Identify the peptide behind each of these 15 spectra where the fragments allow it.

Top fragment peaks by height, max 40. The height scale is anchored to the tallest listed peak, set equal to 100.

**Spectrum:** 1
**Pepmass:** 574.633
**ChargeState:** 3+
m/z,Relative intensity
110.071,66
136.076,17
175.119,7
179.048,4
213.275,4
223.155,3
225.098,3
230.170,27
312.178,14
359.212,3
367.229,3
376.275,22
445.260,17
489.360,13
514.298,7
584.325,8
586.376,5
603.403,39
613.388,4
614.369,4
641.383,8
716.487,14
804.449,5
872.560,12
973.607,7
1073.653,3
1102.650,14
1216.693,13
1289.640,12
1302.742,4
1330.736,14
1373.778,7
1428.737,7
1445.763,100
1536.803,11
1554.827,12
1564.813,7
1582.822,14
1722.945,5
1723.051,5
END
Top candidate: (tmt)-SQPVYIQYSN(deam)HR (0.40); or (tmt)-SQPVYIQ(deam)YSNHR (0.10); or other (0.50)
These differ only in where the modification sits.
Assignments for the first candidate: 110.071 is imm. H; 136.076 is imm. Y; 175.119 is y1; 230.170 is whole tag; 312.178 is y2; 445.260 is b2; 613.388 is a4; 641.383 is b4; 804.449 is b5

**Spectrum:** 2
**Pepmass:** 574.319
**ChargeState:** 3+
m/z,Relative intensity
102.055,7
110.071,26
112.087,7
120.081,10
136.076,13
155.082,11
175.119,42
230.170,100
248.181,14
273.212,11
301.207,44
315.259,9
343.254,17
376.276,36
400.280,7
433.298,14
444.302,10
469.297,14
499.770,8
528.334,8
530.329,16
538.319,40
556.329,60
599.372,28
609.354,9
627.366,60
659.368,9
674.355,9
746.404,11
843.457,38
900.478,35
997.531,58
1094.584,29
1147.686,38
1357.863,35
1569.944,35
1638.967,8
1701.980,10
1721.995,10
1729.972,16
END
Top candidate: (tmt)-APASAPPGPSEELLR (0.99)
Matched intensity: 66% | Backbone bonds with an ion: 11 of 14 | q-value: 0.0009
Assignments: 102.055 is imm. E; 112.087 is imm. R-NH3; 155.082 is int. PG; 175.119 is y1; 230.170 is whole tag; 273.212 is a1; 301.207 is b1; 469.297 is b3; 528.334 is a4; 530.329 is y4; 538.319 is b4-H2O; 556.329 is b4; 599.372 is a5; 609.354 is b5-H2O; 627.366 is b5; 659.368 is y5; 746.404 is y6; 843.457 is y7; 900.478 is y8; 997.531 is y9; 1094.584 is y10

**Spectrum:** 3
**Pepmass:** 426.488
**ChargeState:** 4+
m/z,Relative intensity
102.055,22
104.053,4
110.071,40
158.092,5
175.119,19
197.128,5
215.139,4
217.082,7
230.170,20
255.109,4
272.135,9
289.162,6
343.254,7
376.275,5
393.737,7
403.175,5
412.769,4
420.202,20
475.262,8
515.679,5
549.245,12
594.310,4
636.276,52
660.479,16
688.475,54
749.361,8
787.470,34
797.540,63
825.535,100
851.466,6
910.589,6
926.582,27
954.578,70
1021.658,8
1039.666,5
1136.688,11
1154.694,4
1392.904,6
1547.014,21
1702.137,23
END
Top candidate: (tmt)-TK(tmt)HEISEMNR (0.99)
Matched intensity: 78% | Backbone bonds with an ion: 8 of 9 | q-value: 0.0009
Assignments: 102.055 is imm. E; 104.053 is imm. M; 110.071 is imm. H; 158.092 is y1-NH3; 175.119 is y1; 217.082 is int. SE; 230.170 is whole tag; 272.135 is y2-NH3; 289.162 is y2; 403.175 is y3-NH3; 420.202 is y3; 549.245 is y4; 636.276 is y5; 660.479 is a2; 688.475 is b2; 749.361 is y6; 797.540 is a3; 825.535 is b3; 926.582 is a4; 954.578 is b4; 1136.688 is b6-H2O; 1154.694 is b6

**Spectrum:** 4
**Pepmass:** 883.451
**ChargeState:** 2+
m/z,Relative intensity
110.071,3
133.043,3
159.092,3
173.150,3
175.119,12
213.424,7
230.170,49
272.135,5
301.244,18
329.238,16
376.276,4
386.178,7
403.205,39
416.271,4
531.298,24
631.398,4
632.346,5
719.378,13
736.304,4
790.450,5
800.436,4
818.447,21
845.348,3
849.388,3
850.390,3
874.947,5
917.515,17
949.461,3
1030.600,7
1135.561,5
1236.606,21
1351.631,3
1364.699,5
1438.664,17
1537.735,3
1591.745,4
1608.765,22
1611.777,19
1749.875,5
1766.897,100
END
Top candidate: (tmt)-VSDTSVVLSMDNNR (0.99)
Matched intensity: 51% | Backbone bonds with an ion: 10 of 13 | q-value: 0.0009
Assignments: 175.119 is y1; 230.170 is whole tag; 272.135 is y2-NH3; 301.244 is a1; 329.238 is b1; 386.178 is y3-NH3; 403.205 is y3; 416.271 is b2; 531.298 is b3; 632.346 is b4; 719.378 is b5; 736.304 is y6; 790.450 is a6; 800.436 is b6-H2O; 818.447 is b6; 849.388 is y7; 850.390 is y7 iso1; 917.515 is b7; 1030.600 is b8

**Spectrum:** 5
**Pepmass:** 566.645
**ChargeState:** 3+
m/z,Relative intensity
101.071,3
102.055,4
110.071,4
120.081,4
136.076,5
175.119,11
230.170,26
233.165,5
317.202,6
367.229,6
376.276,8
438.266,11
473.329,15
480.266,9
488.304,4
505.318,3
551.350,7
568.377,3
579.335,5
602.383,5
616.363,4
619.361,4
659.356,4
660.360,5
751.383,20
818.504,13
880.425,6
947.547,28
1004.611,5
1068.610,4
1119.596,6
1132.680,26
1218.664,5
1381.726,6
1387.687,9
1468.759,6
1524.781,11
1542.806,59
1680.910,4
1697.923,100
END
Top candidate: (tmt)-SYVGDEAQSK(tmt)R (0.99)
Matched intensity: 55% | Backbone bonds with an ion: 6 of 10 | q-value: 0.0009
Assignments: 101.071 is imm. Q; 102.055 is imm. E; 136.076 is imm. Y; 175.119 is y1; 230.170 is whole tag; 317.202 is b1; 480.266 is b2; 579.335 is b3; 602.383 is y3-NH3; 751.383 is b5; 818.504 is y5; 880.425 is b6; 947.547 is y6; 1119.596 is y8; 1218.664 is y9; 1381.726 is y10; 1697.923 is parent

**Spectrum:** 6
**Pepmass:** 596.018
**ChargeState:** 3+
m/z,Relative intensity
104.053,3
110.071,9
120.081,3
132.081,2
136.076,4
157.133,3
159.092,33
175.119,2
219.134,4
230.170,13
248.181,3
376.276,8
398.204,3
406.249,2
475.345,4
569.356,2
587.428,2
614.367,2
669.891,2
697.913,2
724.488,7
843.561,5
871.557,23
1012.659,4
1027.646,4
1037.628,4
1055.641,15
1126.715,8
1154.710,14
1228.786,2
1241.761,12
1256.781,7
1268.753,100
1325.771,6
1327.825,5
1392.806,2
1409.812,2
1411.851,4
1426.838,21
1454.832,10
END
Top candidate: (tmt)-K(tmt)HFPSVNWLIS (0.99)
Matched intensity: 77% | Backbone bonds with an ion: 8 of 10 | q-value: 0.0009
Assignments: 110.071 is imm. H; 120.081 is imm. F; 159.092 is imm. W; 219.134 is y2; 230.170 is whole tag; 398.204 is int. PSVN; 587.428 is b1; 724.488 is b2; 843.561 is a3; 871.557 is b3; 1027.646 is a5; 1037.628 is b5-H2O; 1055.641 is b5; 1126.715 is a6; 1154.710 is b6; 1268.753 is b7; 1426.838 is a8; 1454.832 is b8

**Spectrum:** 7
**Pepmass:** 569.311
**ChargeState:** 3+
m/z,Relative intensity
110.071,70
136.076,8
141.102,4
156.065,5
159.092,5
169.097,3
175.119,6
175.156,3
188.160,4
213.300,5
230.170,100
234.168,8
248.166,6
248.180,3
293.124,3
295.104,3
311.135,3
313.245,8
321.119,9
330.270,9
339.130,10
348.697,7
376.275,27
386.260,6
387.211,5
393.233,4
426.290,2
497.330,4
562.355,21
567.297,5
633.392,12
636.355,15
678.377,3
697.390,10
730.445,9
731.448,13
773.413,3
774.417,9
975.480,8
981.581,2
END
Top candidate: unidentified

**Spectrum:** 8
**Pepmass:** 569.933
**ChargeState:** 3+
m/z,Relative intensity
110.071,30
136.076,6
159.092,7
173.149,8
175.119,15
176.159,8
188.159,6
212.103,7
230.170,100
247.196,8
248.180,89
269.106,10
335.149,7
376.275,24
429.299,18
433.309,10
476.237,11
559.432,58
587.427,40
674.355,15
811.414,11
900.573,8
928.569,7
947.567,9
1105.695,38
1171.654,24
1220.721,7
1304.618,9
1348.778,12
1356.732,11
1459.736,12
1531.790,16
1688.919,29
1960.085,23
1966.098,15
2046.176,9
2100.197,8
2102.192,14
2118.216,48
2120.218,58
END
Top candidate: unassigned

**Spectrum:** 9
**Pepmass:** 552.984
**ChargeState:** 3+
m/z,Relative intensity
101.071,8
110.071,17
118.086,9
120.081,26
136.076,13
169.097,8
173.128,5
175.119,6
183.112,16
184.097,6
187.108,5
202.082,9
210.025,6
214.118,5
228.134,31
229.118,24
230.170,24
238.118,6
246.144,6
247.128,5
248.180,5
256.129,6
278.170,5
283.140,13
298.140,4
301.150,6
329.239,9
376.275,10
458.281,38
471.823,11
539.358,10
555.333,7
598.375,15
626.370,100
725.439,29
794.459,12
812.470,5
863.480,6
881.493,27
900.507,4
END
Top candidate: (tmt)-VEPAVSSVVNSIQV (0.99)
Matched intensity: 71% | Backbone bonds with an ion: 8 of 13 | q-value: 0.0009
Assignments: 101.071 is imm. Q; 118.086 is y1; 169.097 is int. PA; 187.108 is int. VS; 202.082 is int. NS; 214.118 is int. VN; 228.134 is y2-H2O; 229.118 is y2-NH3; 230.170 is whole tag; 246.144 is y2; 283.140 is int. VNS-H2O; 298.140 is int. EPA; 301.150 is int. VNS; 329.239 is b1; 458.281 is b2; 555.333 is b3; 598.375 is a4; 626.370 is b4; 725.439 is b5; 794.459 is b6-H2O; 812.470 is b6; 881.493 is b7-H2O

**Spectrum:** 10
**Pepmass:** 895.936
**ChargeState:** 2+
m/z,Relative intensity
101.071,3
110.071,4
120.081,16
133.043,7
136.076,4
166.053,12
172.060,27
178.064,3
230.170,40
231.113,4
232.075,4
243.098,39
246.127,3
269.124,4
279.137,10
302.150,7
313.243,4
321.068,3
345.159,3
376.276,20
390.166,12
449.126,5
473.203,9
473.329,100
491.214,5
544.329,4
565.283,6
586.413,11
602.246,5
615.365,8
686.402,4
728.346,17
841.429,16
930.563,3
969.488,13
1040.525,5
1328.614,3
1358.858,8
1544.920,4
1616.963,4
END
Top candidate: (tmt)-DGYYIQAQC(cam)AIIM(ox) (0.99)
Matched intensity: 29% | Backbone bonds with an ion: 8 of 12 | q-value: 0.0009
Assignments: 101.071 is imm. Q; 133.043 is imm. C(cam); 136.076 is imm. Y; 166.053 is y1; 230.170 is whole tag; 279.137 is y2; 565.283 is b3; 728.346 is b4; 841.429 is b5; 969.488 is b6; 1040.525 is b7; 1328.614 is b9

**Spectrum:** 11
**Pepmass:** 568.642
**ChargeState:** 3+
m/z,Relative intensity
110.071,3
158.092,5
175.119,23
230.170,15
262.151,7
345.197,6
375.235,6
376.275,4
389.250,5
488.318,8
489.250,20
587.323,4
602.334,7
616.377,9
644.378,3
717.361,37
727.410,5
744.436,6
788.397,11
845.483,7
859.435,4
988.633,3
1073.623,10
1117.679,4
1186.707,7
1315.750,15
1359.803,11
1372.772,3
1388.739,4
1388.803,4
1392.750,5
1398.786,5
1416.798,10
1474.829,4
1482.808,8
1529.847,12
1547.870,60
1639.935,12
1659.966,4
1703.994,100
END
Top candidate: (tmt)-GSDLDAATQQLLSR (0.99)
Matched intensity: 36% | Backbone bonds with an ion: 11 of 13 | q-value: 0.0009
Assignments: 158.092 is y1-NH3; 175.119 is y1; 230.170 is whole tag; 262.151 is y2; 375.235 is y3; 488.318 is y4; 489.250 is b3; 602.334 is b4; 616.377 is y5; 717.361 is b5; 727.410 is y6-NH3; 744.436 is y6; 788.397 is b6; 845.483 is y7; 859.435 is b7

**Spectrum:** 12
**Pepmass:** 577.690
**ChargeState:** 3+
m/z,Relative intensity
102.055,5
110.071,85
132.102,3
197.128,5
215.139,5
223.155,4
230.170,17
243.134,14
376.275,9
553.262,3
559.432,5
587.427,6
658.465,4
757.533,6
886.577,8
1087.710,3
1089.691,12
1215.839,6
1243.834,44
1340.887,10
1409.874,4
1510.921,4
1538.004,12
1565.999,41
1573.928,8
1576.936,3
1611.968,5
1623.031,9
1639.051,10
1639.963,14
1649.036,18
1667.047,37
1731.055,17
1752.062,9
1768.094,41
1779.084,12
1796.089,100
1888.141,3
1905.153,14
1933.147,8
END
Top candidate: none found

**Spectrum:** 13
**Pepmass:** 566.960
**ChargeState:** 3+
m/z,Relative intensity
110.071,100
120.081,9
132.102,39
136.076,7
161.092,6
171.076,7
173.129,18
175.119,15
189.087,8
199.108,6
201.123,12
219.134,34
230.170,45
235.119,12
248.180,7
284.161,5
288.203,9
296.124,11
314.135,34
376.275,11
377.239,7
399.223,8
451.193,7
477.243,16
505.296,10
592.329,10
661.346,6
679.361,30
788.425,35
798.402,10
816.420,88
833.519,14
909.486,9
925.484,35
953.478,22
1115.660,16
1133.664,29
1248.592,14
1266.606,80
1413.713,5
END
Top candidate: (tmt)-FQSSHHPTDITSL (0.99)
Matched intensity: 82% | Backbone bonds with an ion: 9 of 12 | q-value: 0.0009
Assignments: 110.071 is imm. H; 120.081 is imm. F; 132.102 is y1; 161.092 is int. TS-CO; 171.076 is int. TS-H2O; 189.087 is int. TS; 199.108 is int. PT; 201.123 is y2-H2O; 219.134 is y2; 230.170 is whole tag; 235.119 is int. HP; 296.124 is int. PTD-H2O; 314.135 is int. PTD; 377.239 is b1; 451.193 is int. HPTD; 477.243 is b6++; 505.296 is b2; 592.329 is b3; 661.346 is b4-H2O; 679.361 is b4; 788.425 is a5; 798.402 is b5-H2O; 816.420 is b5; 925.484 is a6; 953.478 is b6; 1248.592 is b9-H2O; 1266.606 is b9

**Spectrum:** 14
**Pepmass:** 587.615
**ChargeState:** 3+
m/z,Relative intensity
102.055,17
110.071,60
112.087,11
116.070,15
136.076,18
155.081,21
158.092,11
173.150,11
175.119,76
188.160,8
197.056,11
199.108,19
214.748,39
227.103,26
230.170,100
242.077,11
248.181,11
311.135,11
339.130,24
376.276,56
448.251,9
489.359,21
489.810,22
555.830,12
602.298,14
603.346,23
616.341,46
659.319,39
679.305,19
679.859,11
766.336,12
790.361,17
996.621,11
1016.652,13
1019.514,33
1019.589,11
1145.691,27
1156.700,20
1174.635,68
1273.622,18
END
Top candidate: (tmt)-QEN(deam)GMPEEPATTAR (0.80); or other (0.20)
Assignments: 102.055 is imm. E; 112.087 is imm. R-NH3; 158.092 is y1-NH3; 175.119 is y1; 230.170 is whole tag; 448.251 is y4; 602.298 is b3; 616.341 is y6; 659.319 is b4; 790.361 is b5

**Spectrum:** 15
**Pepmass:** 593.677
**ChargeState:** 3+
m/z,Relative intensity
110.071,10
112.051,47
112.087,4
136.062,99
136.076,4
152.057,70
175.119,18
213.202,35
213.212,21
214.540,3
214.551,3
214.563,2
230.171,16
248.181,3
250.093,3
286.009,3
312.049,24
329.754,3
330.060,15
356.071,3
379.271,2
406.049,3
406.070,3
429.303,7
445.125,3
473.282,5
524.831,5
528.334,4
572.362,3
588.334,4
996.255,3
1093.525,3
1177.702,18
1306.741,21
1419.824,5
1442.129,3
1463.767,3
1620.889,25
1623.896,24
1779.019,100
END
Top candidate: (tmt)-VK(tmt)AQYEEIANR (0.90)
Matched intensity: 32% | Backbone bonds with an ion: 7 of 10 | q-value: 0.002
Assignments: 112.087 is imm. R-NH3; 136.076 is imm. Y; 175.119 is y1; 230.171 is whole tag; 379.271 is b3++; 473.282 is y4; 524.831 is b5++; 1093.525 is y9; 1177.702 is b6; 1306.741 is b7; 1419.824 is b8; 1779.019 is parent

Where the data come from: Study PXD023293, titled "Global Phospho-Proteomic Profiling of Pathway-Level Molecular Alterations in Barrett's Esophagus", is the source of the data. Species of origin: Homo sapiens. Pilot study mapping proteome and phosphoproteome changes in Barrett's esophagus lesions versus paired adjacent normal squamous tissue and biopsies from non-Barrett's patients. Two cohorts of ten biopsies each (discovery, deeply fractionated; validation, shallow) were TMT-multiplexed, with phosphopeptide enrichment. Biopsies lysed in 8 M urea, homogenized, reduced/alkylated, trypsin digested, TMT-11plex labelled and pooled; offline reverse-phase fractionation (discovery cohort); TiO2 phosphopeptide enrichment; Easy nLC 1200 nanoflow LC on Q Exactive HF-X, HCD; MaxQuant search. enzyme=trypsin. The experiment used Q Exactive HF-X as its mass spectrometer. Fragment peaks have been charge-reduced to 1+ wherever their charge could be determined.